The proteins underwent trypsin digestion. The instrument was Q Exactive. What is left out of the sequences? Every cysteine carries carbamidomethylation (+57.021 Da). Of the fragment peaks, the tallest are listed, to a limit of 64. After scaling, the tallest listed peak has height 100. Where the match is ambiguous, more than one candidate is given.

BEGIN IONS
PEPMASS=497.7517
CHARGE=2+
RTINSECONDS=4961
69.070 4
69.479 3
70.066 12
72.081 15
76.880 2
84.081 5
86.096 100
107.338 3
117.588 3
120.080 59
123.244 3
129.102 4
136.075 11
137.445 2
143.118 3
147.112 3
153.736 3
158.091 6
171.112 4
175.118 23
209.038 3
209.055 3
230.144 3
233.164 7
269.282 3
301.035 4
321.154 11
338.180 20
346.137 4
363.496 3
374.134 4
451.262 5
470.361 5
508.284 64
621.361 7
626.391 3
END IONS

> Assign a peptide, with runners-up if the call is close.
  (-17.03)-QDFIGLYR - 99%

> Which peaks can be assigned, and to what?
ion	m/z
immonium L/I	86.10
immonium F	120.08
immonium Y	136.08
int. IG-CO	143.12
y1-NH3	158.09
int. IG	171.11
y1	175.12
b2-H2O	209.06
y2-NH3	321.15
y2	338.18
a3	346.14
b3	374.13
y3	451.26
y4	508.28
y5	621.36

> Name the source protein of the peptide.
Pyruvate, phosphate dikinase (ppdK, A0A0K2GF53), residues 618 to 625.

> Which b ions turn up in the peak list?
b3.

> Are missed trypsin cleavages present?
It has none.